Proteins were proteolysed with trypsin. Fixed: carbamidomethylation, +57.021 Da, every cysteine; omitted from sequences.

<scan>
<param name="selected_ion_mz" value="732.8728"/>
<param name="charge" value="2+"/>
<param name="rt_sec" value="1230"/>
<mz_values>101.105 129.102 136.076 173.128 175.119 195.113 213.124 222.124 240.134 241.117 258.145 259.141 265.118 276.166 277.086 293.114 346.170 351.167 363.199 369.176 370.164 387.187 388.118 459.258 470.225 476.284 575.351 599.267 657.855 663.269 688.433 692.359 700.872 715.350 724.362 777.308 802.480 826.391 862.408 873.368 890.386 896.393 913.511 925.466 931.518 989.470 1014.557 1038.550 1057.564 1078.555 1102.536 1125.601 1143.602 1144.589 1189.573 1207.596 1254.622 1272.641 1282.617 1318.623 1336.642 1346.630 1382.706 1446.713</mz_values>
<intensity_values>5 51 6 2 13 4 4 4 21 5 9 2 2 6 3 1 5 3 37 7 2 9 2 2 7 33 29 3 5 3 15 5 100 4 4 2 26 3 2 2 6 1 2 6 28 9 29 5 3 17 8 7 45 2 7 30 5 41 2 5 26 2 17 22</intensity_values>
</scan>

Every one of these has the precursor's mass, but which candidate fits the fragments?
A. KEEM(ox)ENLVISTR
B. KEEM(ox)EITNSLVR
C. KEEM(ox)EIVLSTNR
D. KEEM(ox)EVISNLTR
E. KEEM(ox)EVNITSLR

It's A: KEEM(ox)ENLVISTR. Count of matched b and y ions: 19 for A, 9 for B, 9 for C, 11 for D and 11 for E.

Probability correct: 99%
Peak identities:
175.119: y(1)
240.134: b(2)-H2O
241.117: b(2)-NH3
258.145: b(2)
259.141: y(2)-NH3
276.166: y(2)
277.086: int. EM(ox)
346.170: y(3)-NH3
363.199: y(3)
369.176: b(3)-H2O
370.164: b(3)-NH3
387.187: b(3)
459.258: y(4)-NH3
470.225: b(4)-CH4SO
476.284: y(4)
575.351: y(5)
599.267: b(5)-CH4SO
663.269: b(5)
688.433: y(6)
700.872: prec-CH4SO++
724.362: prec-NH3++
777.308: b(6)
802.480: y(7)
826.391: b(7)-CH4SO
873.368: b(7)-NH3
890.386: b(7)
913.511: y(8)-H2O
925.466: b(8)-CH4SO
931.518: y(8)
989.470: b(8)
1014.557: y(9)-CH4SO
1038.550: b(9)-CH4SO
1078.555: y(9)
1102.536: b(9)
1143.602: y(10)-CH4SO
1189.573: b(10)
1207.596: y(10)
1272.641: y(11)-CH4SO
1318.623: y(11)-H2O
1336.642: y(11)